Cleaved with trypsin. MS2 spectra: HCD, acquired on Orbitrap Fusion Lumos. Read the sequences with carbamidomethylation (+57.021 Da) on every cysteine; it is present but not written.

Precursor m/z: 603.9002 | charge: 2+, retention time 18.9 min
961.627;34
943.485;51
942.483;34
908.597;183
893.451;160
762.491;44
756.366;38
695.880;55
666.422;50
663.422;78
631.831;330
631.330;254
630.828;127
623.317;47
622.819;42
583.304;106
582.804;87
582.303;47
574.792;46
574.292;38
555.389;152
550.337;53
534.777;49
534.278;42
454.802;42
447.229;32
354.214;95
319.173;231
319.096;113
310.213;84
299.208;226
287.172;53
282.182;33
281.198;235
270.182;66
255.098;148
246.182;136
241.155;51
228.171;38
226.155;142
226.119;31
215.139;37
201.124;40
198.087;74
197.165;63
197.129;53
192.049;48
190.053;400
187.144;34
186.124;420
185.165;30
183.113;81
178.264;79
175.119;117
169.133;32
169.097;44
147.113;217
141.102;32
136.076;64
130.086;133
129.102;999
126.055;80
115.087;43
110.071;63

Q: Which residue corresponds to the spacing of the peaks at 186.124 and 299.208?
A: The distance between the peaks is 113.084, which fits the residue mass of leucine or isoleucine (L/I), 113.084.

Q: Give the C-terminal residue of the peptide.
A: K = lysine.

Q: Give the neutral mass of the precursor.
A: A neutral mass of 1205.786 Da follows from (m/z − 1.00728) × 2.

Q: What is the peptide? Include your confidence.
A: GKLPKQPVIVK, probability 99%

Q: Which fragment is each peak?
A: 129.102 -> y1-H2O; 186.124 -> b2; 281.198 -> b3-H2O; 299.208 -> b3; 147.113 -> y1; 908.597 -> y8; 555.389 -> y5; 246.182 -> y2; 130.086 -> y1-NH3; 354.214 -> PKQ internal; 310.213 -> PVI internal; 663.422 -> PKQPVI internal; 550.337 -> PKQPV internal; 666.422 -> y6-NH3; 169.097 -> b2-NH3; 454.802 -> y8²⁺; 228.171 -> y2-H2O; 961.627 -> b9; 282.182 -> b3-NH3

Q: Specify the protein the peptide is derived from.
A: Large ribosomal subunit protein uL15 (RPL27A, P46776), residues 115 to 125.